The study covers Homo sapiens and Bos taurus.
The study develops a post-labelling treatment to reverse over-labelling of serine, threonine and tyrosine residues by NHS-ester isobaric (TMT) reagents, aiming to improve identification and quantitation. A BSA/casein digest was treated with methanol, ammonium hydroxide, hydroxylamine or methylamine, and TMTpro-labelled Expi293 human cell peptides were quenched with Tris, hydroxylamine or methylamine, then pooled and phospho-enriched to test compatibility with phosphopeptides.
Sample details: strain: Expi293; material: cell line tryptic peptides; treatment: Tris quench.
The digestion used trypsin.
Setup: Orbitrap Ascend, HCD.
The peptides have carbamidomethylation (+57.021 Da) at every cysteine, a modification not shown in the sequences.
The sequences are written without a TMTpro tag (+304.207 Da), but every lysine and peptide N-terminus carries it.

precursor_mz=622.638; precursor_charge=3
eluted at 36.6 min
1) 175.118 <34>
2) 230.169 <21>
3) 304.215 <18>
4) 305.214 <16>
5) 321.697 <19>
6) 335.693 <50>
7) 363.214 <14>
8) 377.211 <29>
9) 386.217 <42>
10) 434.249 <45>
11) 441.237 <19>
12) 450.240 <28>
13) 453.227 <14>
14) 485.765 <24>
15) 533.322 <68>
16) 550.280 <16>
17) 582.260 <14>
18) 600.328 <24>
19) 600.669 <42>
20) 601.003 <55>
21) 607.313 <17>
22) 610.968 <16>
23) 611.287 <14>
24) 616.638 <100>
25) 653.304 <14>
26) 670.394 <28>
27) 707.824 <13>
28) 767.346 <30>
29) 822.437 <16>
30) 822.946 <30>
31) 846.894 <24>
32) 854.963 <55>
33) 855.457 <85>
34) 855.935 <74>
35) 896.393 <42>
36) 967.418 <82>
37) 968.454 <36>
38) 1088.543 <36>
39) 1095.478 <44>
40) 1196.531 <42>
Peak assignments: 175.118: y1; 453.227: y3; 582.260: y4; 653.304: y5; 767.346: y6; 896.393: y7; 967.418: y8; 1095.478: y9; 1196.531: y10; 434.249: b1; 533.322: b2; 670.394: b3; 335.693: b3^2; 386.217: b4^2; 450.240: b5^2; 485.765: b6^2; 550.280: b7^2; 607.313: b8^2; 707.824: y12-18^2; 377.211: b4-18^2; 441.237: b5-18^2; 616.638: parent-18^3; 305.214: tag ion
Shortlist:
* EVHTQAENAEFMR	0.99
Modifications: only the fixed ones
Elemental formula: C73[13C]7H125N21[15N]2O26S
Monoisotopic mass: 1864.9062 Da
Backbone bonds with an ion: 11 of 12
From protein: Heme oxygenase 1 (HMOX1, P09601)
Protein positions: 23-35
Organism: Homo sapiens
Order taken from the database: F11-M12